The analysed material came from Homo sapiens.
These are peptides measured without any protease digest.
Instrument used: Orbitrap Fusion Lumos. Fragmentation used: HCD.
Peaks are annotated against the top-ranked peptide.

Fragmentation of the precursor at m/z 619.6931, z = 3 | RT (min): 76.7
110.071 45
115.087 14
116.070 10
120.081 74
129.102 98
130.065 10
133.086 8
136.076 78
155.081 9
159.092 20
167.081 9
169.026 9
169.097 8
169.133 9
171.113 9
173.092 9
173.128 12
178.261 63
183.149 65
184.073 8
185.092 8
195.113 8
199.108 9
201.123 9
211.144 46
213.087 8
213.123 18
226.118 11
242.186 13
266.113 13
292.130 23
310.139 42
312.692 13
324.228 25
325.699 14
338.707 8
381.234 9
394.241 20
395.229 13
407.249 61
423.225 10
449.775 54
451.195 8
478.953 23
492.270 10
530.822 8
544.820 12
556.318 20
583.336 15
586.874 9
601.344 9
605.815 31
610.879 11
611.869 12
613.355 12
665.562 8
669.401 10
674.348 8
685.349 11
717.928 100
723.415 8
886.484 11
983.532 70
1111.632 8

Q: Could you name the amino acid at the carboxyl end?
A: Proline (P)

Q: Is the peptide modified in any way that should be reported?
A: Yes, it has cyclisation to pyroglutamate on the N-terminus.

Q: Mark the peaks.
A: 116.07 y1, 213.12 y2, 723.42 y7, 886.48 y8, 983.53 y9, 492.27 y9++, 1111.63 y10, 556.32 y10++, 669.40 y12++, 717.93 y13++, 213.09 b2, 310.14 b3, 423.23 b4, 195.11 y2-H2O, 292.13 b3-H2O, 185.09 a2, 395.23 a4, 324.23 int LPL, 136.08 imm. Y

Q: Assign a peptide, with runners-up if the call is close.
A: [-17.0265]-QTPLPLIKPYSGPRLPP (secure, 99%)

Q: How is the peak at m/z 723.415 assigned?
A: m/z 723.415 is identified as y7, representing the last 7 residues (SGPRLPP), charge 1+.

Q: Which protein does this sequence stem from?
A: Transcription initiation factor TFIID subunit 9 (TAF9, Q16594), residues 101 to 117.

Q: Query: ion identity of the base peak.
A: m/z 717.928: y13++, the last 13 residues (PLIKPYSGPRLPP), charge 2+.